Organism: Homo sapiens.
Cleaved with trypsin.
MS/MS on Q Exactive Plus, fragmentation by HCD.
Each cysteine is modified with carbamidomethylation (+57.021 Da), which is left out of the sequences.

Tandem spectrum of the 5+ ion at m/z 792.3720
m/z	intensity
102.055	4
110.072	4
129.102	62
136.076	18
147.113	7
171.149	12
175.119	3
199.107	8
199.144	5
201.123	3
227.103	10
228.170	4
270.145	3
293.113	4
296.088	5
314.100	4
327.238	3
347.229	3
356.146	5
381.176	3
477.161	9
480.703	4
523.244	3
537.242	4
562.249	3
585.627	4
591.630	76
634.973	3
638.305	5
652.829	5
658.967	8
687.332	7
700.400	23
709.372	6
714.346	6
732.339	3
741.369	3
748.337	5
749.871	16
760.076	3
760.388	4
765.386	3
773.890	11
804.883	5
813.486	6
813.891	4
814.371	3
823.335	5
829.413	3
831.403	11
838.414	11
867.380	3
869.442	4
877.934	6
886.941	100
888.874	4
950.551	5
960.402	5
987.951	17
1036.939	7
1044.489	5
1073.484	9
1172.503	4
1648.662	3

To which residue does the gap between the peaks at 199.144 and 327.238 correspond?
For a gap of 128.094, the match is lysine (K), with residue mass 128.095.

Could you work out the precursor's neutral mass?
The expression (m/z − 1.00728) × 5 evaluates to 3956.824 Da.

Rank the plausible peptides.
VVKPESNDKETEAAYES[Phospho]DIPEELCGHHLPQQSLK
Est. probability: 0.98

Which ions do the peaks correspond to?
y15++ 886.941, y15+++ 591.630, y1-H2O 129.102, y6 700.400, imm(Y) 136.076, b18-H3PO4++ 987.951, b14++ 749.871, a2 171.149, b15++ 831.403, y14++ 838.414, y13++ 773.890, int PE 227.103, int PE-CO 199.107, b18++ 1036.939, y1 147.113, b13++ 714.346, y7 813.486, y15-H2O++ 877.934, y12++ 709.372, int PEE 356.146, b2 199.144, b19-H3PO4++ 1044.489, y11++ 652.829, y8 950.551, int YE 293.113, imm(E) 102.055, imm(H) 110.072, int VK 228.170, b8 869.442, y3 347.229, y13-NH3++ 765.386, b14-NH3++ 741.369, int SL 201.123, y14-H2O++ 829.413, b3 327.238

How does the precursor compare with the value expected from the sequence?
The calculated m/z comes out at 792.3701, for an error of +2.4 ppm.